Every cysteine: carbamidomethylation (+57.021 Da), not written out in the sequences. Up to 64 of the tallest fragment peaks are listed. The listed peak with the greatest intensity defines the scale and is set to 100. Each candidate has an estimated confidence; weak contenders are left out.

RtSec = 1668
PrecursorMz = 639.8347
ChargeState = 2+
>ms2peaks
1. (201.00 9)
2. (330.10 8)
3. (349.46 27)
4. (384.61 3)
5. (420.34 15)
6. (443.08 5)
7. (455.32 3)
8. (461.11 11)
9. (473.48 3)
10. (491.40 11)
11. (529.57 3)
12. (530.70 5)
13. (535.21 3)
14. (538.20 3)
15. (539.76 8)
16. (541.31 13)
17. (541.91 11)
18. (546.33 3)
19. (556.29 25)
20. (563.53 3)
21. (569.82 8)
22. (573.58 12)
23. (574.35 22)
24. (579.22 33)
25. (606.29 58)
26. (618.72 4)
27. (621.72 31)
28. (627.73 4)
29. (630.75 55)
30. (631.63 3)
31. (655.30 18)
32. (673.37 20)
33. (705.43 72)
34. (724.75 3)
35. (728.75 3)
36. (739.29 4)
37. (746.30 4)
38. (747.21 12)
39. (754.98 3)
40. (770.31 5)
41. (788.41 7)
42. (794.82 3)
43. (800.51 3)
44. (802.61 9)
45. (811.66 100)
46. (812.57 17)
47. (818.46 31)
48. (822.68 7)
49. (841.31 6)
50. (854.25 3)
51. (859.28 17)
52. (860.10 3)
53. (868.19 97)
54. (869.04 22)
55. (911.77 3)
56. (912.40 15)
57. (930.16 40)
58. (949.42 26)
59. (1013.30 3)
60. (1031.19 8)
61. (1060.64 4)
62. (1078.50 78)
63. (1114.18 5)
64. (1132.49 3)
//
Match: TVEMLVDAATTK, probability 99%
Molecular formula: C54H95N13O20S
Theoretical neutral mass: 1277.6537 Da
Intensity explained: 53%
Bonds covered: 9 of 11
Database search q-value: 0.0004
Species: Acetobacterium wieringae
Precursor neutral mass: 1277.655 Da
Order not shown by the fragments: T1-V2
Explained peaks:
b(2) 201.00
b(3) 330.10
y(3) 349.46
y(4) 420.34
b(4)-H2O 443.08
b(4) 461.11
y(5) 491.40
y(10)(2+) 539.76
a(5) 546.33
b(5)-H2O 556.29
b(5) 574.35
y(6) 606.29
precursor-H2O(2+) 630.75
b(6)-H2O 655.30
b(6) 673.37
y(7) 705.43
b(7)-H2O 770.31
b(7) 788.41
y(8)-H2O 800.51
y(8) 818.46
b(8)-H2O 841.31
b(8) 859.28
b(8) isotope 860.10
b(9)-H2O 912.40
y(9) 949.42
y(10)-H2O 1060.64
y(10) 1078.50
b(11) 1132.49

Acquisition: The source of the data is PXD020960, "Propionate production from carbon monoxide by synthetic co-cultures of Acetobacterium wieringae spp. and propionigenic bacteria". The study covers Acetobacterium wieringae and Anaerotignum neopropionicum DSM 3847. Conditions of this sample: strain: Acetobacterium wieringae strain JM + Anaerotignum neopropionicum DSM 3847; material: cell pellet; treatment: carbon monoxide with 20 mM acetate; medium: basal medium with 1 mM formate, 0.1 g/L yeast extract, 20 mM acetate, CO/N2/CO2 (50:30:20) headspace; time: day 4; extract: SDS lysate, in-gel trypsin digest; fraction: gel slice 2. Digestion was done with trypsin. Mass spectrometer LTQ Orbitrap, fragmentation CID. Fragments were measured at unit resolution, so match them within 0.5 m/z.